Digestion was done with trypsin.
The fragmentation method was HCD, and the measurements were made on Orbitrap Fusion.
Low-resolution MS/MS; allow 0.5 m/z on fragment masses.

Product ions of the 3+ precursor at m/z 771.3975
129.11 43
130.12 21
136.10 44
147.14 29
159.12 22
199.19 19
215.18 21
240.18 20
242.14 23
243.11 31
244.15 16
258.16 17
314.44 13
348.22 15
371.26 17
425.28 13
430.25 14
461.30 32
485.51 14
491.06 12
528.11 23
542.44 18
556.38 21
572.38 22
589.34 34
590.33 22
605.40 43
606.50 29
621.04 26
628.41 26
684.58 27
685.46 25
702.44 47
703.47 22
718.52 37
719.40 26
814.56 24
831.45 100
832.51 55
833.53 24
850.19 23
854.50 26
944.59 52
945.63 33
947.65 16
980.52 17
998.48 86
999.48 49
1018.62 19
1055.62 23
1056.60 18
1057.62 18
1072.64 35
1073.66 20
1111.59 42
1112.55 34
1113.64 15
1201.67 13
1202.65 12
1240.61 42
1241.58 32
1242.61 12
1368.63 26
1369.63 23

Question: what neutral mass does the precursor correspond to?
That works out to 2311.171 Da: (m/z − 1.00728) × 3.

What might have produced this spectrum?
YLDRFSSELEQIELQNSIK (99%)

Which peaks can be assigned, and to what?
147.14: y(1) +K
461.30: y(4) +NSI
589.34: y(5) +Q
702.44: y(6) +L
831.45: y(7) +E
944.59: y(8) +I
1072.64: y(9) +Q
1201.67: y(10) +E
348.22: b(5)^2
998.48: b(8) +SSE
1111.59: b(9) +L
556.38: b(9)^2
1240.61: b(10) +E
621.04: b(10)^2
1368.63: b(11) +Q
129.11: y(1)-18
242.14: y(2)-18
572.38: y(5)-17
1055.62: y(9)-17
980.52: b(8)-18
136.10: Y immonium
703.47: y(6) 13C
832.51: y(7) 13C
945.63: y(8) 13C
999.48: b(8) 13C
1056.60: y(9)-17 13C
1073.66: y(9) 13C
1112.55: b(9) 13C
1241.58: b(10) 13C
1369.63: b(11) 13C

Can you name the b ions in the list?
b5, b8, b9, b10 and b11.

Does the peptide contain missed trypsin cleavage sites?
Yes, 1; the enzyme did not cut after R4.

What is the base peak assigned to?
m/z 831.45 = y(7); the last 7 residues (ELQNSIK), charge 1+.